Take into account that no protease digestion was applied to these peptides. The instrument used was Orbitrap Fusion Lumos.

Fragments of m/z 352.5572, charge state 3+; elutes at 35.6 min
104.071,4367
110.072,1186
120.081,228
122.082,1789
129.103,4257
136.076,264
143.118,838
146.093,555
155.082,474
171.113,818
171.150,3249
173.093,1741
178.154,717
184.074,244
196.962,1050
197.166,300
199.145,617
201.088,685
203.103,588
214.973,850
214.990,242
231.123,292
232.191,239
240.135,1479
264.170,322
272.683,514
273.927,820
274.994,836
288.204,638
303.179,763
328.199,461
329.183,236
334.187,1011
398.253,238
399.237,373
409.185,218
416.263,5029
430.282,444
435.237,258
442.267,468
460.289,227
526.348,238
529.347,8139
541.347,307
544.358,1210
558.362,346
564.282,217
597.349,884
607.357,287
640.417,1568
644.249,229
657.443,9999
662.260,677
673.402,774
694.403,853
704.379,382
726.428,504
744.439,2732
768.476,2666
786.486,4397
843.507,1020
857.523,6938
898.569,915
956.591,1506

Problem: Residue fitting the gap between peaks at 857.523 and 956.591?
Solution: The difference is 99.068, which corresponds to valine (V), residue mass 99.068.

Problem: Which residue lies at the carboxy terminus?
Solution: Leucine or isoleucine, i.e. L/I.

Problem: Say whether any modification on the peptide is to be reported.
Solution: None to report.

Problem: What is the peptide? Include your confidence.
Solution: VVAEKIQRI, 99%

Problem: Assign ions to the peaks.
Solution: 143.118 = VA-CO internal; 171.113 = VA internal; 171.150 = a2; 173.093 = AE-CO internal; 199.145 = b2; 201.088 = AE internal; 288.204 = y2; 329.183 = AEK internal; 398.253 = y3-H2O; 399.237 = y3-NH3; 416.263 = y3; 442.267 = AEKI internal; 526.348 = KIQR internal; 529.347 = y4; 640.417 = y5-NH3; 657.443 = y5; 786.486 = y6; 857.523 = y7; 956.591 = y8

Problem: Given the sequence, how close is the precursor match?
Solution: The m/z should be 352.5572 in theory, so the error is -0.1 ppm.